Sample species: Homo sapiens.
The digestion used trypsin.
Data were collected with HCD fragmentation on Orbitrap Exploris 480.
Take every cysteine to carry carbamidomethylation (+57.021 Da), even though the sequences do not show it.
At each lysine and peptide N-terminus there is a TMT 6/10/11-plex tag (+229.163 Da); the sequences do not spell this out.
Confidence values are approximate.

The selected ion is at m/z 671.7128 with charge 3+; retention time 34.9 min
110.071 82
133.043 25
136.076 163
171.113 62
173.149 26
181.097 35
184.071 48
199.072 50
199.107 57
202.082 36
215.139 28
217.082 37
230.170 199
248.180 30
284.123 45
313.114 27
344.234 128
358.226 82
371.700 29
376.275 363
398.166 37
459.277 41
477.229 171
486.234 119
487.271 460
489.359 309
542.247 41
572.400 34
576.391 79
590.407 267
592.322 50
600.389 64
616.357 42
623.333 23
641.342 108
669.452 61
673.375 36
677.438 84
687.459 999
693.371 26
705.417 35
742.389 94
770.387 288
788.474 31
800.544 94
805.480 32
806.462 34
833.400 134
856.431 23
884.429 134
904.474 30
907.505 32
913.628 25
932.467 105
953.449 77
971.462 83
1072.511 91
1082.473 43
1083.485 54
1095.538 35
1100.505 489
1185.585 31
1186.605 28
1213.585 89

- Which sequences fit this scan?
  QEPGENSEILPTLK - confident, 99%

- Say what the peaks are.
  687.459 -> y4; 1100.505 -> b8; 487.271 -> b2; 376.275 -> y1; 489.359 -> y2; 770.387 -> b5; 590.407 -> y3; 230.170 -> whole tag; 884.429 -> b6; 344.234 -> y4++; 641.342 -> b4; 742.389 -> a5; 800.544 -> y5; 1072.511 -> a8; 1213.585 -> b9; 971.462 -> b7; 358.226 -> b1; 953.449 -> b7-H2O; 171.113 -> int. PT-CO; 669.452 -> y4-H2O; 199.107 -> int. PT; 1083.485 -> b8-NH3; 199.072 -> int. SE-H2O; 184.071 -> int. NS-H2O; 284.123 -> int. EPG; 459.277 -> a2; 217.082 -> int. SE; 398.166 -> int. PGEN; 202.082 -> int. NS; 181.097 -> int. PT-H2O; 572.400 -> y3-H2O; 1185.585 -> a9; 215.139 -> int. TL; 913.628 -> y6; 856.431 -> a6; 623.333 -> b4-H2O

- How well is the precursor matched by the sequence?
  By calculation the m/z is 671.7138, which means an error of -1.5 ppm.